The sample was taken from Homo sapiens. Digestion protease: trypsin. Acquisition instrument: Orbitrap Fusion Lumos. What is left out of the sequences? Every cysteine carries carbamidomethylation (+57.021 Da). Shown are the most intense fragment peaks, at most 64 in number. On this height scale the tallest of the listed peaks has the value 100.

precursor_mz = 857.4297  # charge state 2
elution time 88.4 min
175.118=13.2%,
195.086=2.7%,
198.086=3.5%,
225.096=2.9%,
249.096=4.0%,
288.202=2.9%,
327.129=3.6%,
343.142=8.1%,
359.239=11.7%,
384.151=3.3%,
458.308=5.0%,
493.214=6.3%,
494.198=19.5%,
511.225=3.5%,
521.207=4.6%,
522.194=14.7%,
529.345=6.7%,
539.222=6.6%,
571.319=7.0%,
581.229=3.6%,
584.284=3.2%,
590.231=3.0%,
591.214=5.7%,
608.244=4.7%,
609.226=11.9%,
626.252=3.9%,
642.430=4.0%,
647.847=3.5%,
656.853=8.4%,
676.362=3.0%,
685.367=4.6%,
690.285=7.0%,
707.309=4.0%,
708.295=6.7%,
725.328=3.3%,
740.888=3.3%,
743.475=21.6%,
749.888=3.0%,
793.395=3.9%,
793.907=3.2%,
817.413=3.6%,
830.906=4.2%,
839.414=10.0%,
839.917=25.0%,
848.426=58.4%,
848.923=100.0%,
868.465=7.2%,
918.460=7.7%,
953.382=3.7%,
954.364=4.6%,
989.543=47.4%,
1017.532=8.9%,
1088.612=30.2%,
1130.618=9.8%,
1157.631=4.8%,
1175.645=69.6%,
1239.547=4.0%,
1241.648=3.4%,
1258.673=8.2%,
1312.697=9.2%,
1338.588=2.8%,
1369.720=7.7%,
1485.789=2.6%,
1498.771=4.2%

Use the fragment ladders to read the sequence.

A neutral mass of 1712.845 Da follows from the precursor at m/z 857.4297 with charge 2+.

Starting from water plus a proton (19.018), the y series reads from the C-terminus:
y1 175.118: +156.100 = R
y2 288.202: +113.084 = L/I
y3 359.239: +71.037 = A
y4 458.308: +99.069 = V
y5 529.345: +71.037 = A
y6 642.430: +113.085 = L/I
y7 743.475: +101.045 = T
y9 989.543: +246.068 = a gap consistent with D + M
y10 1088.612: +99.069 = V
y11 1175.645: +87.033 = S
y12 1312.697: +137.052 = H
y13 1369.720: +57.023 = G
y14 1498.771: +129.051 = E
From the last y ion to the whole peptide (MH+): 215.08 = a gap consistent with N + T, or Q + S

Here is the b series, read from the N-terminus and starting from a proton (1.007):
b(n) 539.222: +538.215 = an open gap
b(n) 626.252: +87.030 = S
b(n) 725.328: +99.076 = V

The steps fix (215.08 Da)EGHSV(246.068 Da)TLAVALR, where a mass stands for residues that they leave open. Mass does not tell L from I, so L stands for either.

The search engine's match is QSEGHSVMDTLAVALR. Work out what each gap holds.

215.08 Da is QS, whose residues add up to 215.091.
246.068 Da is MD, whose residues add up to 246.067.
Calculated mass 1712.852 Da; observed 1712.845 Da.

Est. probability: 0.99
Peak assignments: 175.118 = y1 | 195.086 = internal GH | 198.086 = b2-H2O | 225.096 = internal HS | 288.202 = y2 | 327.129 = b3-H2O | 359.239 = y3 | 384.151 = b4-H2O | 458.308 = y4 | 511.225 = a5 | 521.207 = b5-H2O | 522.194 = b5-NH3 | 529.345 = y5 | 539.222 = b5 | 608.244 = b6-H2O | 609.226 = b6-NH3 | 626.252 = b6 | 642.430 = y6 | 647.847 = y12-H2O 2+ | 656.853 = y12 2+ | 676.362 = y13-H2O 2+ | 685.367 = y13 2+ | 707.309 = b7-H2O | 708.295 = b7-NH3 | 725.328 = b7 | 740.888 = y14-H2O 2+ | 743.475 = y7 | 749.888 = y14 2+ | 793.395 = y15 2+ | 848.426 = p-H2O 2+ | 848.923 = p-NH3 2+ | 953.382 = b9-H2O | 954.364 = b9-NH3 | 989.543 = y9 | 1088.612 = y10 | 1157.631 = y11-H2O | 1175.645 = y11 | 1239.547 = b12-NH3 | 1312.697 = y12 | 1338.588 = b13-NH3 | 1369.720 = y13 | 1498.771 = y14